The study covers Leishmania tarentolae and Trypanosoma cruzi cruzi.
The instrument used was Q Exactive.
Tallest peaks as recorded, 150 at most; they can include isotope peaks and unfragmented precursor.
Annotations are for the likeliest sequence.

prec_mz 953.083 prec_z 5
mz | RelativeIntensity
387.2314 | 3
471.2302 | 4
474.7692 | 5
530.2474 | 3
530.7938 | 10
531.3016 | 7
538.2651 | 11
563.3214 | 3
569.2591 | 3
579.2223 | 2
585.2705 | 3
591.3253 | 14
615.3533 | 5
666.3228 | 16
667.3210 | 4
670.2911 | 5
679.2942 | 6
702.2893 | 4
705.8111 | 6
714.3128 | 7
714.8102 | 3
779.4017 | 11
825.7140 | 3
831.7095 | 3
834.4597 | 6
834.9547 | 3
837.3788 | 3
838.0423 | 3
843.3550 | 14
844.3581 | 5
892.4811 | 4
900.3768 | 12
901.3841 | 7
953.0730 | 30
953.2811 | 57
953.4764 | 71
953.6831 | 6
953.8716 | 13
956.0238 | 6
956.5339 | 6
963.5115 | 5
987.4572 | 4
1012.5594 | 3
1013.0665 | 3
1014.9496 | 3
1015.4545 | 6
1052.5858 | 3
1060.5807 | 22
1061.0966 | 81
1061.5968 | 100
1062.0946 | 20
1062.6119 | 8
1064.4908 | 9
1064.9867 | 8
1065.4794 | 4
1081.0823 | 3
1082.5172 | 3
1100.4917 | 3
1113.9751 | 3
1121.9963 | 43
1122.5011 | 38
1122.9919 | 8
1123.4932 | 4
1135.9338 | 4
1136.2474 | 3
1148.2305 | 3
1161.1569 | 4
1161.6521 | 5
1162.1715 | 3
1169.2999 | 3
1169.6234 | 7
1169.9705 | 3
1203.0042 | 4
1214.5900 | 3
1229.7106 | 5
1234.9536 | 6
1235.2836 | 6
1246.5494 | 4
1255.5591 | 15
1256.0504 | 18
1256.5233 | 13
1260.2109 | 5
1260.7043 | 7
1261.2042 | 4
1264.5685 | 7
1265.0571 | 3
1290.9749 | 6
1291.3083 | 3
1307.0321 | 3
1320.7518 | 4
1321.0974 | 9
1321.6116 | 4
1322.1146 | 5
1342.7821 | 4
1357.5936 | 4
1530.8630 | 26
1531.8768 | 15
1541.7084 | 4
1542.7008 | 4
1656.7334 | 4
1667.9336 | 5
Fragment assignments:
538.2651 → y4
666.3228 → y5 +Q
779.4017 → y6 +I
892.4811 → y7 +L
963.5115 → y8 +A
1060.5807 → y9 +P
530.7938 → y9^2
1320.7518 → y11 +FL
1530.8630 → y13 +PL
1667.9336 → y14 +H
834.4597 → y14^2
956.0238 → y17^2 +GSV
1012.5594 → y18^2 +I
1061.0966 → y19^2 +P
1161.1569 → y21^2 +SI
1260.2109 → y23^2 +PT
1169.2999 → y32^3
1307.0321 → y36^3
471.2302 → b5
585.2705 → b6 +N
714.3128 → b7 +E
843.3550 → b8 +E
900.3768 → b9 +G
579.2223 → b11^2 +PC(+57.02)
1256.5233 → b12 +V
1357.5936 → b13 +T
679.2942 → b13^2
1541.7084 → b15 +AL
1656.7334 → b16 +D
1014.9496 → b19^2 +EKD
1064.4908 → b20^2 +V
1121.9963 → b21^2 +D
1264.5685 → b24^2 +PTS
1052.5858 → y19-17^2
670.2911 → b13-18^2
705.8111 → b14-18^2
1255.5591 → b24-18^2
953.0730 → precursor^5
591.3253 → internal PIGSVH
531.3016 → y9^2 iso1
667.3210 → y5 iso1
834.9547 → y14^2 iso1
844.3581 → b8 iso1
901.3841 → b9 iso1
953.2811 → precursor^5 iso1
953.4764 → precursor^5 iso2
953.6831 → precursor^5 iso3
956.5339 → y17^2 iso1
1013.0665 → y18^2 iso1
1015.4545 → b19^2 iso1
1061.5968 → y19^2 iso1
1062.0946 → y19^2 iso2
1062.6119 → y19^2 iso3
1064.9867 → b20^2 iso1
1065.4794 → b20^2 iso2
1122.5011 → b21^2 iso1
1122.9919 → b21^2 iso2
1123.4932 → b21^2 iso3
1161.6521 → y21^2 iso1
1162.1715 → y21^2 iso2
1169.6234 → y32^3 iso1
1169.9705 → y32^3 iso2
1256.0504 → b24-18^2 iso1
1260.7043 → y23^2 iso1
1261.2042 → y23^2 iso2
1265.0571 → b24^2 iso1
1531.8768 → y13 iso1
1542.7008 → b15 iso1
ID: RAGADNEEGPC(+57.02)VTALDEKDVDPTSIPIGSVHPLFLPALIQFESR (0.99)
Chemical formula: C209H330N56O69S | Share of listed intensity explained: 87% | Bonds covered: 27 of 43 | Residues whose order the peaks leave open: R1-D5, P10-C11, A14-L15, E17-D19, P22-T23, G28-V30, P32-L33, F34-L35, F41-R44